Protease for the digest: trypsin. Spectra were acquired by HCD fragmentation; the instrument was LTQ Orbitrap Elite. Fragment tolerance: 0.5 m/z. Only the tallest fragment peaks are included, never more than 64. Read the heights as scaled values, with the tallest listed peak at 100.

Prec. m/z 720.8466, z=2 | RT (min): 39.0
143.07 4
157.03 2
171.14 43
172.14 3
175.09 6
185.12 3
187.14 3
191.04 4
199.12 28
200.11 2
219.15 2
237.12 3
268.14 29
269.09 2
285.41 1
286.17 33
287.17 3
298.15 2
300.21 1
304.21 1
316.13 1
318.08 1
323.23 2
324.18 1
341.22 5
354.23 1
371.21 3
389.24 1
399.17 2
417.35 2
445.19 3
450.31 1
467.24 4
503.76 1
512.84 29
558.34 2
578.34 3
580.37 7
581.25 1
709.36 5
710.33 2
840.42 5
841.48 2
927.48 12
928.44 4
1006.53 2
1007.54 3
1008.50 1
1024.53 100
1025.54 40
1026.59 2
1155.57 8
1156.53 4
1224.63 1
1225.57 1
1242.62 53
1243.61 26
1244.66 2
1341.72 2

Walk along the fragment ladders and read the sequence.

A precursor at m/z 720.8466 with charge 2+ means a neutral mass of 1439.679 Da.

y fragments, read from the C-terminus, starting with one water and one proton (19.018):
y1 175.09: +156.07 = R
y2 304.21: +129.12 = E
y3 467.24: +163.03 = Y
y4 580.37: +113.13 = L/I
y5 709.36: +128.99 = E
y6 840.42: +131.06 = M
y7 927.48: +87.06 = S
y8 1024.53: +97.05 = P
y9 1155.57: +131.04 = M
y10 1242.62: +87.05 = S
End of the y ladder to MH+: 198.07 = a gap that fits P + T, or V + V (order open)

b series, reading in from the N-terminus, initial value a proton (1.007):
b2 199.12: +198.11 = a gap that fits P + T, or V + V (order open)
b3 286.17: +87.05 = S

The steps fix {198.11}SMPSMELYER, where a mass stands for residues that they leave open. Mass does not tell L from I, so L stands for either.

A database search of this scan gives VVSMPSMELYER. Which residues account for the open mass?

198.11 = VV (calculated 198.137)
The peptide's calculated mass is 1439.679 Da.

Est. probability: 0.99
Labelled peaks: y1 (175.09), y2 (304.21), y3 (467.24), y4 (580.37), y5 (709.36), y6 (840.42), y7 (927.48), y8 (1024.53), y8^2 (512.84), y9 (1155.57), y9^2 (578.34), y10 (1242.62), b2 (199.12), b3 (286.17), y8-H2O (1006.53), y8-NH3 (1007.54), b3-H2O (268.14), b4-H2O (399.17), a2 (171.14), y4+i (581.25), y5+i (710.33), y6+i (841.48), y7+i (928.44), y8-NH3+i (1008.50), y8+i (1025.54), y9+i (1156.53), y10+i (1243.61)